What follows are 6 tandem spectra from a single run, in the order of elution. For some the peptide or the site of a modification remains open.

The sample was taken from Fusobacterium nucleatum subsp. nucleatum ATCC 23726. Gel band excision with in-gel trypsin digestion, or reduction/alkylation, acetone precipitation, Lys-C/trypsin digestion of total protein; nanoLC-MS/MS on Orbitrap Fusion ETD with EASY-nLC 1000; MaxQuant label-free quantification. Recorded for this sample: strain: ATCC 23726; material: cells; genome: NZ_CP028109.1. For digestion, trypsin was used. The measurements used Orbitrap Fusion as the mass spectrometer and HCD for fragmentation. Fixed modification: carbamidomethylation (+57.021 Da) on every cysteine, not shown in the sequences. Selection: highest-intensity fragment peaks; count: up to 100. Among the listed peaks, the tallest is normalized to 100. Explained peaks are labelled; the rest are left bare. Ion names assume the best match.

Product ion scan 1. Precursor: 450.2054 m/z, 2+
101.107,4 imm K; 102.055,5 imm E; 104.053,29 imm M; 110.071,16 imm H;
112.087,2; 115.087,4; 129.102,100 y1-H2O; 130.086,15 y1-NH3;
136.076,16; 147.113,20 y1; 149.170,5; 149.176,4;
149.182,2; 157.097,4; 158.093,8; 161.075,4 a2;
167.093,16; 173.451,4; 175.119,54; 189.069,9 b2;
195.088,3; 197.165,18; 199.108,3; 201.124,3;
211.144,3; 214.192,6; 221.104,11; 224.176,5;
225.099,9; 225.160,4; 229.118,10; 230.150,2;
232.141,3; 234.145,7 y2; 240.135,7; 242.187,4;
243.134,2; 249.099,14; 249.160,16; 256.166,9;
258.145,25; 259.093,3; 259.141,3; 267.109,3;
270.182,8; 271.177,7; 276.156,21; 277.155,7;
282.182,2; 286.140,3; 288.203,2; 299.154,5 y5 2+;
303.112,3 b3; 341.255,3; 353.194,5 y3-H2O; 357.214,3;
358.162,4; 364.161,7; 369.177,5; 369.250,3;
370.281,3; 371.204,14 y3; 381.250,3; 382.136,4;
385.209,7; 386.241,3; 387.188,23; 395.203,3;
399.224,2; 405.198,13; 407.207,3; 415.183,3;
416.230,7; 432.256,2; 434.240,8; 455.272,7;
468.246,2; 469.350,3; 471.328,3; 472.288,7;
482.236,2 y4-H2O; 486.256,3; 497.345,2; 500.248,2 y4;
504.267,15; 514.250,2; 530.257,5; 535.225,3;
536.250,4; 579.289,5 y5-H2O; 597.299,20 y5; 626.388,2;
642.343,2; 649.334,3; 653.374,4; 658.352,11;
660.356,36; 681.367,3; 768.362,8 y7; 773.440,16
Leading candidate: MGNPEHSK
Confidence: near certain
Competing matches: none
Elemental formula: C36H58N12O13S; Explained intensity: 32%

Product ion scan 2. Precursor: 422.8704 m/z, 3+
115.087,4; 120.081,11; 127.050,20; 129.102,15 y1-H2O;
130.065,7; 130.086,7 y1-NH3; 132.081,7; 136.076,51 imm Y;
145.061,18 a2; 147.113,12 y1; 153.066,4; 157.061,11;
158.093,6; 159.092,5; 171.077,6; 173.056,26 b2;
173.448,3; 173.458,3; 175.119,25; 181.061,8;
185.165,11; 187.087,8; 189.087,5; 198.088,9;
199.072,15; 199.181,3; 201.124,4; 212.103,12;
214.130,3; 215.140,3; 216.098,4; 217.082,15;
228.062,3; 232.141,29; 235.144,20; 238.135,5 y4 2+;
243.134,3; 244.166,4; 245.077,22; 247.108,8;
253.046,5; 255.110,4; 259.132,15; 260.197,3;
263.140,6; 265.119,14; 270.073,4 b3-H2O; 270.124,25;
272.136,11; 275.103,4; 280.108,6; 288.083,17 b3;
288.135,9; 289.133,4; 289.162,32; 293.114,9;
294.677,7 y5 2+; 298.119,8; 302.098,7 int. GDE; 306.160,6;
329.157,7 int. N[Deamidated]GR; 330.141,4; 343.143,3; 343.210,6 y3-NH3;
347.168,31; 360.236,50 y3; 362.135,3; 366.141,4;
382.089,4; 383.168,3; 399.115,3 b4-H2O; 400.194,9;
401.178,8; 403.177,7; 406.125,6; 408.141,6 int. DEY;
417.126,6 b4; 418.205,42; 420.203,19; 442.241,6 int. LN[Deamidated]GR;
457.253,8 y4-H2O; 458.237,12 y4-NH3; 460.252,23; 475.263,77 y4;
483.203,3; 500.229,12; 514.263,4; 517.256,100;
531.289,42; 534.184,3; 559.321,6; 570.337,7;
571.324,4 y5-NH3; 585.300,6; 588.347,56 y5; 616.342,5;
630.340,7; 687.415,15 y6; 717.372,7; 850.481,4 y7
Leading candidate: DGDEYVLN[Deamidated]GRK
Confidence: near certain
Competing matches: none
Elemental formula: C53H83N15O21; Explained intensity: 34%

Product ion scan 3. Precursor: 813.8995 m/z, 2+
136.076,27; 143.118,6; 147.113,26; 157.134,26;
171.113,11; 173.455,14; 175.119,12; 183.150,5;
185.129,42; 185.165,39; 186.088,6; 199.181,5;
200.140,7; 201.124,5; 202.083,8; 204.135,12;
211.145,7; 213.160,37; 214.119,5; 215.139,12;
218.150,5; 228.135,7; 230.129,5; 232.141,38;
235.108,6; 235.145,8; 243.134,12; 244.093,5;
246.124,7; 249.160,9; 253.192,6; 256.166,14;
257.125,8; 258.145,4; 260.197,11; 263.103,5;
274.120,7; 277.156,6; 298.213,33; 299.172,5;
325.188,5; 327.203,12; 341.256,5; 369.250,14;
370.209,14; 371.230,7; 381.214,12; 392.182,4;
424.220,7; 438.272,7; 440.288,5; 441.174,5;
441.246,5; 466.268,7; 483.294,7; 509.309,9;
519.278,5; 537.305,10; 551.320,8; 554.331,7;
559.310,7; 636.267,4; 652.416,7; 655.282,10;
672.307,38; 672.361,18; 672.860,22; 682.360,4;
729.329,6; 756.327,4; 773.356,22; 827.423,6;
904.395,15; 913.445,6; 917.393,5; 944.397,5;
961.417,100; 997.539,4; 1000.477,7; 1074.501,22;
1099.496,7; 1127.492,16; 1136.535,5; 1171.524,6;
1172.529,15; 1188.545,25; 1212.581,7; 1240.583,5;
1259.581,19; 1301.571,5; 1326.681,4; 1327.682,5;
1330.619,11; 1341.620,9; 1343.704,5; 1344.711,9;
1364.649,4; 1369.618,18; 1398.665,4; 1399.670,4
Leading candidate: no confident match

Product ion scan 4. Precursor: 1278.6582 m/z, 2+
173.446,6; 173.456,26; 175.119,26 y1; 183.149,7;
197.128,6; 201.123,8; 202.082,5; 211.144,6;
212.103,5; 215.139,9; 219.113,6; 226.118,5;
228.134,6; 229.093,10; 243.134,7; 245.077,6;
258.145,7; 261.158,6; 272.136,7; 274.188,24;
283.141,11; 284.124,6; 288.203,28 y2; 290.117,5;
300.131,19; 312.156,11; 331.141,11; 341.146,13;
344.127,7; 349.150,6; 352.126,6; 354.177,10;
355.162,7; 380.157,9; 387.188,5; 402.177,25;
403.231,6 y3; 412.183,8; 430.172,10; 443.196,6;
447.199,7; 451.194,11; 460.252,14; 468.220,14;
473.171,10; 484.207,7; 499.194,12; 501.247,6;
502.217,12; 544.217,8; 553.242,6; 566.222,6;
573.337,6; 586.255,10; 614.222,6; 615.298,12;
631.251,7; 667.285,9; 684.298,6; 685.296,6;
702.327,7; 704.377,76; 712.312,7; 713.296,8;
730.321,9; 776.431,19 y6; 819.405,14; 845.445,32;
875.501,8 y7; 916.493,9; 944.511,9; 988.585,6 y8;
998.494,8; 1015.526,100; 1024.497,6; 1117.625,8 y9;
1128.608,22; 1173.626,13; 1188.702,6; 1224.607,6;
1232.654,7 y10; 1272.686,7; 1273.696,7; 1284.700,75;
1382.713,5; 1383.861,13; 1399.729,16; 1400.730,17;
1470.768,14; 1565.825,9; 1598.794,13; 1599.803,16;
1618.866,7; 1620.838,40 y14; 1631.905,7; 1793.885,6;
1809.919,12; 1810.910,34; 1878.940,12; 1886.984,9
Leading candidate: SRPAYCAKTGMVDEIVPLYDLR isolated at M+2
Confidence: very likely
Competing matches: none
Elemental formula: C112H180N30O34S2; Explained intensity: 12%

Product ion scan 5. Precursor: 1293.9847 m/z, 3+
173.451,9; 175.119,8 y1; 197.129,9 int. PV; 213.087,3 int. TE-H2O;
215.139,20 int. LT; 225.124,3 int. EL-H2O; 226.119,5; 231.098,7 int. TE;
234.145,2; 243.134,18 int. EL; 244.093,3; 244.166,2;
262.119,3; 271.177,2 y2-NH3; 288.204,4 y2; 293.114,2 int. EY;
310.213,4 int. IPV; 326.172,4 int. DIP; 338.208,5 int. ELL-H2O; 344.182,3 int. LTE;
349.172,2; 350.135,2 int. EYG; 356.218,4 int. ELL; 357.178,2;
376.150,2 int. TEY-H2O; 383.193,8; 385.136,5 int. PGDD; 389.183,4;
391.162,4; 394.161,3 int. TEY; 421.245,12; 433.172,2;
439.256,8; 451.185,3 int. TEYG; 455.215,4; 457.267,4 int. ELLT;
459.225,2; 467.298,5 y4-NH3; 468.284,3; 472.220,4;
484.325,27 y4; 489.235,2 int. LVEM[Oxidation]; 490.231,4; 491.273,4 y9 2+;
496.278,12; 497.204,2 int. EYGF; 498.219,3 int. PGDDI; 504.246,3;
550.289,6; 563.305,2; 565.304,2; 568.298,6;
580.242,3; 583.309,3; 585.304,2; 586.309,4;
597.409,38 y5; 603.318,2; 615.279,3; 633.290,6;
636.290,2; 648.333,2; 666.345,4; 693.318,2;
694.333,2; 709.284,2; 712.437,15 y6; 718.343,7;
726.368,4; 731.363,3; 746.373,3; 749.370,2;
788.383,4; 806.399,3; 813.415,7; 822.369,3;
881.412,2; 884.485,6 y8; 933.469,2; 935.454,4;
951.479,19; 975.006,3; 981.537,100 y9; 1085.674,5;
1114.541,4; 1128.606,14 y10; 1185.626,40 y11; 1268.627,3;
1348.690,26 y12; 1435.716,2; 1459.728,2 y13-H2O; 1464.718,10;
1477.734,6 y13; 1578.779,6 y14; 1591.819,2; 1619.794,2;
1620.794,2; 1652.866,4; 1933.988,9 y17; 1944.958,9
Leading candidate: MVDDEELLELVEM[Oxidation]EVRELLTEYGFPGDDIPVIR
Confidence: likely
Competing matches: M[Oxidation]VDDEELLELVEMEVRELLTEYGFPGDDIPVIR (long shot)

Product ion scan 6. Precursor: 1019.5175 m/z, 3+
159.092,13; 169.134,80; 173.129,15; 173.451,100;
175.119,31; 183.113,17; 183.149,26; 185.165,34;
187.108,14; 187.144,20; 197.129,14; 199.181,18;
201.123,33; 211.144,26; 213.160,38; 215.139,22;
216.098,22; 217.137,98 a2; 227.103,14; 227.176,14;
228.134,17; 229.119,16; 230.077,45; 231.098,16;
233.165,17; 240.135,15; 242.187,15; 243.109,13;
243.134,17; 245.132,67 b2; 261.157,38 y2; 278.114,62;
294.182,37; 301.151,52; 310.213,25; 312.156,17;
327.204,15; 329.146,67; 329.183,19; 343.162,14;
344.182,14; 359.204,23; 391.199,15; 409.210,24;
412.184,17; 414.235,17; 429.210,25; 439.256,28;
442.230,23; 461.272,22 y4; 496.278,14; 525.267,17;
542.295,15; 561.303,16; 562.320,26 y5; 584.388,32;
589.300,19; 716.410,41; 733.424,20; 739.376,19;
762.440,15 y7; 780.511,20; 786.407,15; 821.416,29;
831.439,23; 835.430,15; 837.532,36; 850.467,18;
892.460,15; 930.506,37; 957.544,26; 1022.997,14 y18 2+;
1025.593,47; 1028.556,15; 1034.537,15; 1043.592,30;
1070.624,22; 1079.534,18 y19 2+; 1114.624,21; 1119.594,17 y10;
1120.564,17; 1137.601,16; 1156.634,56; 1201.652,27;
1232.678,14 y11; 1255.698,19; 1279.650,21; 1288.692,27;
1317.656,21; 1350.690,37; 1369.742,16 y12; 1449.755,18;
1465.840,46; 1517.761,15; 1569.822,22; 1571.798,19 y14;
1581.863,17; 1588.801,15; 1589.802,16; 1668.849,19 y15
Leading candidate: LMLSGANVLLFDNPSDHLDLESITSLNK
Confidence: very likely
Competing matches: none
Elemental formula: C134H218N34O45S; Explained intensity: 15%